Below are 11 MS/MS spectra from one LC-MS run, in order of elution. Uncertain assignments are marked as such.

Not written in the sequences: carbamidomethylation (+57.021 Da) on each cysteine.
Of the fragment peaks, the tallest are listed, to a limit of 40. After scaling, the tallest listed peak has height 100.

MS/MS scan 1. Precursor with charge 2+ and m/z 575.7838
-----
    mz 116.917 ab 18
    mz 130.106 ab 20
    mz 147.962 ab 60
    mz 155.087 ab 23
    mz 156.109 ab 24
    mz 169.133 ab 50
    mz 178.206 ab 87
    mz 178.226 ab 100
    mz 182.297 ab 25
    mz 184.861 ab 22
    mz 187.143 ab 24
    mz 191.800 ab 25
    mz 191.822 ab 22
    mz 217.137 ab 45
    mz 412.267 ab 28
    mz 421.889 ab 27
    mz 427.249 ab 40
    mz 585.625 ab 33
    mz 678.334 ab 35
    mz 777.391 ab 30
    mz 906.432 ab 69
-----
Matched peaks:
ion	m/z
y4	678.334
y5 +V	777.391
y6 +E	906.432
a2	217.137
Match: LMEVCK(+114.04)EK, probability 65% or LMEVCKEK(+114.04), probability 25%

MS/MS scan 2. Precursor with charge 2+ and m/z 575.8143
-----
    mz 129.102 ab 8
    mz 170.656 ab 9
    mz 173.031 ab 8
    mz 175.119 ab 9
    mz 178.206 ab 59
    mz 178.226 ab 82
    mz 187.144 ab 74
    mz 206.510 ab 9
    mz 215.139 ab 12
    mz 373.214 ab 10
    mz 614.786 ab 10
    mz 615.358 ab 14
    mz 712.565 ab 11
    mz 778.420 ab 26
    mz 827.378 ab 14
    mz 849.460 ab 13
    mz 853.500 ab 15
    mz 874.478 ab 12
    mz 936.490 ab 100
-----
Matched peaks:
ion	m/z
y1 +R	175.119
y4 +K(+114.04)TP	615.358
y6 +AY	849.460
y7 +S	936.490
b2 +TI	215.139
b4 +SA	373.214
b6 +YK(+114.04)	778.420
a2	187.144
Match: TISAYK(+114.04)TPR, probability 99%
Chemical formula: C50H83N15O16; Calculated mass: 1149.6142 Da; Precursor error: -0.2 ppm; Share of listed intensity explained: 52%

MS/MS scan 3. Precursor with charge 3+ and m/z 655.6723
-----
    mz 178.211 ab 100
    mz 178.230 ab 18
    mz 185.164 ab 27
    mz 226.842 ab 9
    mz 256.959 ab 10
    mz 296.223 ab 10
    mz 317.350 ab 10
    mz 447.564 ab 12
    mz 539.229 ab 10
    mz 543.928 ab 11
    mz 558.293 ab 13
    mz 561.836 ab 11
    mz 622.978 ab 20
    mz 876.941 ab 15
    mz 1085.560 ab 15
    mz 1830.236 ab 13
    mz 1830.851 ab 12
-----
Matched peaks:
ion	m/z
y9	1085.560
y13(2+)	876.941
a2	185.164
Match: VLQCHK(+114.04)PVHAEYLEK, probability 60%

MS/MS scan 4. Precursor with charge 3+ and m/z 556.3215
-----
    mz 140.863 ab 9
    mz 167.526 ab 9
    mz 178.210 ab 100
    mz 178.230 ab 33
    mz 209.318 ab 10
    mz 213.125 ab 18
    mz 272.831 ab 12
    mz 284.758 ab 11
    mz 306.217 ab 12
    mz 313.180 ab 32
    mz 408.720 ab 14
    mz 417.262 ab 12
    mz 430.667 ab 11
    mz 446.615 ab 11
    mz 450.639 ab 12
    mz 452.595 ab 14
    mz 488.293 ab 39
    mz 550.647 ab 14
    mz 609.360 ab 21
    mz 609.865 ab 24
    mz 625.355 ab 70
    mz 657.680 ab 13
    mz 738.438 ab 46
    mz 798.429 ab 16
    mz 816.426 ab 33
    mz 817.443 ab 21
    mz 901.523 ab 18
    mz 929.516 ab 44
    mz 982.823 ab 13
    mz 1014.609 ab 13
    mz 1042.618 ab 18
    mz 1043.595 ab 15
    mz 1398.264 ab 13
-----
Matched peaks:
ion	m/z
y2 +K(+114.04)R	417.262
y3 +A	488.293
y4 +H	625.355
y4(2+)	313.180
y5 +I	738.438
b7	816.426
b7(2+)	408.720
b8 +I	929.516
b9 +I	1042.618
b7-18	798.429
a8	901.523
a9	1014.609
precursor-17(3+)	550.647
Match: LSRPFQSIIHAK(+114.04)R, probability 90%
Chemical formula: C74H123N25O19; Calculated mass: 1665.9427 Da; Precursor error: -0.0 ppm; Share of listed intensity explained: 49%

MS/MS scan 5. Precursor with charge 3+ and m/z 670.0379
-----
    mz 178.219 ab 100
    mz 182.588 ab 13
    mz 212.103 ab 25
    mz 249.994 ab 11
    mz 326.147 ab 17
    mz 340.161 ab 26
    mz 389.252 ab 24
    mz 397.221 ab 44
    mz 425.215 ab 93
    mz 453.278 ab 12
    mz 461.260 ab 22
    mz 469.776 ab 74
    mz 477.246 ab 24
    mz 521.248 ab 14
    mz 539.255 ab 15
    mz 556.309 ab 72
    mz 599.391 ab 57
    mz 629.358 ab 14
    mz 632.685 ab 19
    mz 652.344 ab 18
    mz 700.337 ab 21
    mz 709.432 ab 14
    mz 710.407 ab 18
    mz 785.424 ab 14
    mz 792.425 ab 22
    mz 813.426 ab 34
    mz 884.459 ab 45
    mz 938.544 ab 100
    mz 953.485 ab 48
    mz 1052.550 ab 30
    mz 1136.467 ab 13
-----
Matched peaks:
ion	m/z
y2 +K(+114.04)K	389.252
y4 +PL	599.391
y7 +PNQ	938.544
y7(2+)	469.776
b7	700.337
b8 +I	813.426
b9 +A	884.459
y7-17(2+)	461.260
b10-18	953.485
b10-18(2+)	477.246
b11-18	1052.550
internal PN	212.103
internal PNQ	340.161
Match: AAVHTYGIASVPNQPLK(+114.04)K, probability 85% or AAVHTYGIASVPNQPLKK(+114.04), probability 5%
Chemical formula: C90H146N26O26; Calculated mass: 2007.0902 Da; Precursor error: +0.9 ppm; Share of listed intensity explained: 50%

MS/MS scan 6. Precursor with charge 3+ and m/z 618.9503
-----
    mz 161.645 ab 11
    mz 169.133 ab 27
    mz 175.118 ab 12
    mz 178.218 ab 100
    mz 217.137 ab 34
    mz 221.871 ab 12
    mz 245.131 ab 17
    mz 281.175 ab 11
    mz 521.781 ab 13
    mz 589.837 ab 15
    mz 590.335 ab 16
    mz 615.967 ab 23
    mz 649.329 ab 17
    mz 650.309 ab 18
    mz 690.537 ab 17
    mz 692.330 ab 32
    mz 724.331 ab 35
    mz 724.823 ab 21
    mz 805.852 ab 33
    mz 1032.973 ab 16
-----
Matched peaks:
ion	m/z
y1 +R	175.118
y11(2+)	724.331
y12(2+) +Y	805.852
b2 +LM	245.131
y11-64(2+)	692.330
a2	217.137
Match: LMYPDDDEAM(+15.99)LQK(+114.04)R, probability 60%

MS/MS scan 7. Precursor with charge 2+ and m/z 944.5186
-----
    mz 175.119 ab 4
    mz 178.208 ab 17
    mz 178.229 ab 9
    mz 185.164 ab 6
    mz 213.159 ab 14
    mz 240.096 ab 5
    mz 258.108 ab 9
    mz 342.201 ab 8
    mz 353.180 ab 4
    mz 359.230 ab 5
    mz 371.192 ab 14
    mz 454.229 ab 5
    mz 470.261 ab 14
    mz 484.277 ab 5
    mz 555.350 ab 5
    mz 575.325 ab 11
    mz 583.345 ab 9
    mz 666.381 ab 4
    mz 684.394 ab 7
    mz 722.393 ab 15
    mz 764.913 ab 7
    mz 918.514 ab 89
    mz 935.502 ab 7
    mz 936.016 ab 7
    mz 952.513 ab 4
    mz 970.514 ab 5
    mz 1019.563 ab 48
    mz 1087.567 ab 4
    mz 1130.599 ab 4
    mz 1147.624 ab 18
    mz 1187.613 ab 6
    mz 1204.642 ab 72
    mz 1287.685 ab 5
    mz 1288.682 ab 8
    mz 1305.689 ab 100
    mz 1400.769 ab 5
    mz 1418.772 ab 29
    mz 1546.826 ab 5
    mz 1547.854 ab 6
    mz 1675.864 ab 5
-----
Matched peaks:
ion	m/z
y1 +R	175.119
y4 +SK(+114.04)A	575.325
y5 +F	722.393
y7 +PV	918.514
y8 +T	1019.563
y9 +Q	1147.624
y10 +G	1204.642
y11 +T	1305.689
y12 +L	1418.772
y13 +Q	1546.826
y14 +E	1675.864
b2 +VL	213.159
b3 +E	342.201
b4 +Q	470.261
b5 +L	583.345
b6 +T	684.394
b9 +GQT	970.514
y9-17	1130.599
y10-17	1187.613
y11-18	1287.685
y13-18(2+)	764.913
b6-18	666.381
b9-18	952.513
a2	185.164
a5	555.350
precursor-18(2+)	935.502
precursor-17(2+)	936.016
internal EQ-18	240.096
internal EQ	258.108
internal LEQ-18	353.180
internal LEQ	371.192
internal LEQL	484.277
y11-18+i	1288.682
Match: VLEQLTGQTPVFSK(+114.04)AR, probability 99%
Chemical formula: C83H138N24O26; Calculated mass: 1887.0214 Da; Precursor error: +0.7 ppm; Share of listed intensity explained: 92%

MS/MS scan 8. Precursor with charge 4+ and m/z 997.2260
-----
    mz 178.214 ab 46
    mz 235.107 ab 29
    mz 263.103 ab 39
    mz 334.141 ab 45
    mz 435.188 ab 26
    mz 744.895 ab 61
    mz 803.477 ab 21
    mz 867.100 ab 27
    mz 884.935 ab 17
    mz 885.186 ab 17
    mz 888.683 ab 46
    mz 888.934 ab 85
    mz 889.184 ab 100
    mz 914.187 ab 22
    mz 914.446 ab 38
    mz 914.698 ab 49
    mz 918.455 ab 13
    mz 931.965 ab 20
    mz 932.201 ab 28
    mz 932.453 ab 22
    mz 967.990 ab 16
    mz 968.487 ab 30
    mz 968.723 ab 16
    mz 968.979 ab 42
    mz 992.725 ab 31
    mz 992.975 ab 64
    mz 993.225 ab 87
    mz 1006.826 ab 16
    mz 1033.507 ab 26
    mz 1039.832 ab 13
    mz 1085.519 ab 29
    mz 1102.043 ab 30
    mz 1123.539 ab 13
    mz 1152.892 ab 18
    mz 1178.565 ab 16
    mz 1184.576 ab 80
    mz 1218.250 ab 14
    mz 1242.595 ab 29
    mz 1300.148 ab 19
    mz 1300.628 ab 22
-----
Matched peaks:
ion	m/z
y7	803.477
y13(2+)	744.895
y16(2+) +TMD	918.455
y17(2+) +V	967.990
y18(2+) +M	1033.507
y19(2+) +H	1102.043
y22(2+) +PGK(+114.04)	1300.148
y22(3+)	867.100
y27(3+)	1039.832
y28(3+) +H	1085.519
y31(3+) +PSL	1184.576
y32(3+) +T	1218.250
b2 +DF	263.103
b3 +A	334.141
b4 +T	435.188
a2	235.107
precursor-18(4+)	992.725
precursor-17(4+)	992.975
y17(2+)+i	968.487
precursor-17(4+)+i	993.225
Match: DFATPSLHTSDQSPGK(+114.04)HMVTMDGVREEDLAPFSLR, probability 90%
Chemical formula: C170H265N49O58S2; Calculated mass: 3984.8734 Da; Precursor error: +0.4 ppm; Share of listed intensity explained: 52%

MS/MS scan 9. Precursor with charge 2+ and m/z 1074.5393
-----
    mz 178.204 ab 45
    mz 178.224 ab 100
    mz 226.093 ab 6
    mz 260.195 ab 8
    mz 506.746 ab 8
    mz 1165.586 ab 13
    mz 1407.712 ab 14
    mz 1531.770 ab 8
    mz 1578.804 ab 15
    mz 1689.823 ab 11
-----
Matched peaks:
ion	m/z
y2 +LK	260.195
y10	1165.586
y11 +K(+114.04)	1407.712
Match: AQGWQGLK(+114.04)EYDQALADLK, probability 60%

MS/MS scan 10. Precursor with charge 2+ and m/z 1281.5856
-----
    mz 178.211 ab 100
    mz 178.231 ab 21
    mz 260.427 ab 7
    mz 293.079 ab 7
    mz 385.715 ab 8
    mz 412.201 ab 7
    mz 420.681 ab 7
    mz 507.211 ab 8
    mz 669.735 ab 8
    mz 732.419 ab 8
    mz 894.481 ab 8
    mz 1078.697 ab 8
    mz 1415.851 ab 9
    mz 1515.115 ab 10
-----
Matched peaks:
ion	m/z
y6	894.481
b4	507.211
Match: DYLDFLDDEEDQGIYQSK(+114.04)VR, probability 60%

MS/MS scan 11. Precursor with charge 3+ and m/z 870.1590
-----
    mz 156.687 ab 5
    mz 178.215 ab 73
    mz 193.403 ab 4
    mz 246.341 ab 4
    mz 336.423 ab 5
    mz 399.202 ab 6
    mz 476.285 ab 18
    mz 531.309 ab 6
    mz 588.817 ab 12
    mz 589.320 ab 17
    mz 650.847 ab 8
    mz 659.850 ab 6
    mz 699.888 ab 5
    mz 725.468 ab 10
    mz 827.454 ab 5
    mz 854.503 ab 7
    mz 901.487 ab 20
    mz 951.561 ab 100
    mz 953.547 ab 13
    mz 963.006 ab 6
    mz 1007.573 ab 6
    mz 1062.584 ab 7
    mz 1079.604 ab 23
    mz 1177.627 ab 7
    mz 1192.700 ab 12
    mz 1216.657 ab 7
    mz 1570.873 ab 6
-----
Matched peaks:
ion	m/z
y7	725.468
y8 +E	854.503
y9 +P	951.561
y9(2+)	476.285
y10 +Q	1079.604
y11 +L	1192.700
b8	901.487
b11 +PAF	1216.657
y10-17	1062.584
y10-18(2+)	531.309
b12-17(2+)	650.847
b13-18(2+)	699.888
Match: GGIFK(+114.04)QGVPAFTVLQPEGPLAVLR, probability 90%
Chemical formula: C121H194N32O32; Calculated mass: 2607.4537 Da; Precursor error: +0.6 ppm; Share of listed intensity explained: 56%

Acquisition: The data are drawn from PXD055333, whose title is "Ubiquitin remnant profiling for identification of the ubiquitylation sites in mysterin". Sample organism: Homo sapiens. Sample details: strain: HEK293T; material: cells; genotype: mysterin RING finger mutant (H4014N) overexpression; extract: K-ε-GG ubiquitin remnant peptide enrichment. Enzymatic digestion was performed using trypsin. For these measurements the instrument was Orbitrap Fusion Lumos and fragmentation was done by HCD.